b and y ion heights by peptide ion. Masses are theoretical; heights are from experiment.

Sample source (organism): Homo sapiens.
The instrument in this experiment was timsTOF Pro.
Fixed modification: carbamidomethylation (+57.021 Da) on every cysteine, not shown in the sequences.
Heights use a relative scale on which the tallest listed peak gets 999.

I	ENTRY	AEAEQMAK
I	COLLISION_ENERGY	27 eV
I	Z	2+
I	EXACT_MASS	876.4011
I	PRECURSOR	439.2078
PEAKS
806.37 : 518 = y7+
677.33 : 819 = y6+
660.27 : 343 = b6+
606.29 : 873 = y5+
477.25 : 860 = y4+
349.19 : 475 = y3+
272.12 : 734 = b3+
218.15 : 999 = y2+

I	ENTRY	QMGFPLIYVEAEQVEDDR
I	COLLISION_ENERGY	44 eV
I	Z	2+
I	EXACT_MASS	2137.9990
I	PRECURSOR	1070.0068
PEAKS
1675.82 : 304 = y14+
1465.68 : 35 = y12+
1378.67 : 169 = b12+
1352.60 : 32 = y11+
1189.53 : 286 = y10+
1178.59 : 385 = b10+
1090.46 : 304 = y9+
1049.55 : 134 = b9+
961.42 : 265 = y8+
950.48 : 865 = b8+
890.39 : 254 = y7+
787.42 : 717 = b7+
761.34 : 328 = y6+
674.33 : 180 = b6+
633.28 : 240 = y5+
561.25 : 325 = b5+
534.22 : 328 = y4+
464.20 : 999 = b4+
405.17 : 346 = y3+
317.13 : 543 = b3+
290.15 : 378 = y2+

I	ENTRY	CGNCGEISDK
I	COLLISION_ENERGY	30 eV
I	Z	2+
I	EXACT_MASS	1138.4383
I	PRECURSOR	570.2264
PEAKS
922.39 : 226 = y8+
808.35 : 367 = y7+
678.20 : 242 = b6+
648.32 : 492 = y6+
492.13 : 999 = b4+
462.26 : 359 = y4+
262.14 : 429 = y2+

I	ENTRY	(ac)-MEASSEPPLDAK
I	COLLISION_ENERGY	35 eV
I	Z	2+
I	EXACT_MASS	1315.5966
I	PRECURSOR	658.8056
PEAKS
1014.51 : 496 = y10+
856.44 : 511 = y8+
769.41 : 414 = y7+
640.37 : 999 = y6+
543.31 : 451 = y5+
461.17 : 873 = b4+
374.14 : 533 = b3+

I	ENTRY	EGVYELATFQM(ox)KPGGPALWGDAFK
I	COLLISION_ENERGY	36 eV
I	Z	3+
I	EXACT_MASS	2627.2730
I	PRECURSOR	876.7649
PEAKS
1172.08 : 558 = y21++
1090.55 : 999 = y20++
1061.54 : 435 = y10+
1046.51 : 156 = b19++
1026.02 : 739 = y19++
1010.48 : 493 = b9+
1004.52 : 357 = y9+
969.48 : 240 = y18++
933.96 : 733 = y17++
883.44 : 798 = y16++
863.41 : 169 = b8+
836.43 : 350 = y7+
809.91 : 513 = y15++
784.38 : 285 = b14++
762.37 : 830 = b7+
745.88 : 726 = y14++
723.35 : 350 = y6+
691.33 : 603 = b6+
608.31 : 564 = y12++
578.25 : 467 = b5+
449.20 : 675 = b4+

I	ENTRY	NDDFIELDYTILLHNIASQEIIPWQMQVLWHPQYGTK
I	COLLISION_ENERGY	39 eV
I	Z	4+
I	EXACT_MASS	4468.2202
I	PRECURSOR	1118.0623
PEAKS
1384.20 : 431 = y23++
1173.07 : 378 = b20++
1129.58 : 999 = y9+
1044.52 : 372 = b18++
962.41 : 579 = b8+
949.97 : 816 = y15++
830.42 : 556 = y7+
734.30 : 544 = b6+
605.26 : 567 = b5+
345.10 : 349 = b3+